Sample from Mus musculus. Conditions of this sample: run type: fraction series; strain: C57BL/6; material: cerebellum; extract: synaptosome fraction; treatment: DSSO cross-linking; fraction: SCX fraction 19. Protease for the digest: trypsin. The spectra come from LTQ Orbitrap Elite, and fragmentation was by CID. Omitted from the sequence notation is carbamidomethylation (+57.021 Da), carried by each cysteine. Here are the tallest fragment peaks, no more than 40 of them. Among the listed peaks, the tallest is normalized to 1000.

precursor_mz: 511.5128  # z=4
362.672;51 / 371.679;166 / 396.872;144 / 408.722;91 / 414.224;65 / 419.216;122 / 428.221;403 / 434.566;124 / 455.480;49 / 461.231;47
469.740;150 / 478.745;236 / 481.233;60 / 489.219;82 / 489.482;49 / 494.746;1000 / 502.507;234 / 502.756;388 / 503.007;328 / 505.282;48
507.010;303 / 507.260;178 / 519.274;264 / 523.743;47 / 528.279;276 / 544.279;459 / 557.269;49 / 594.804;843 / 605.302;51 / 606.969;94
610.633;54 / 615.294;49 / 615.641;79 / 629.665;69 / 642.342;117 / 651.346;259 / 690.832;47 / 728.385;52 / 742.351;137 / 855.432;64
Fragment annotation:
ion	m/z
y7 2+	408.722
y9 2+	494.746
y10 2+	544.279
y11 2+	594.804
y11 3+	396.872
y12 2+	651.346
y12 3+	434.566
b5	557.269
b7	742.351
b7 2+	371.679
b8	855.432
b8 2+	428.221
b9 2+	478.745
b10 2+	528.279
y12-H2O 2+	642.342
b7-H2O 2+	362.672
b8-H2O 2+	419.216
b9-H2O 2+	469.740
b10-H2O 2+	519.274
b12-H2O 2+	605.302
precursor-H2O 4+	507.010
precursor-NH3 4+	507.260
Proposed sequence: VREGDGQLTVGDAGLDRER
Chance of being right: 0.90
Modifications: none
Elemental formula: C82H139N29O32
Explained intensity: 75%
Bonds covered: 6 of 18
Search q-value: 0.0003
Residues whose order the peaks leave open: V1-D5, G6-Q7, G11-D12, A13-R19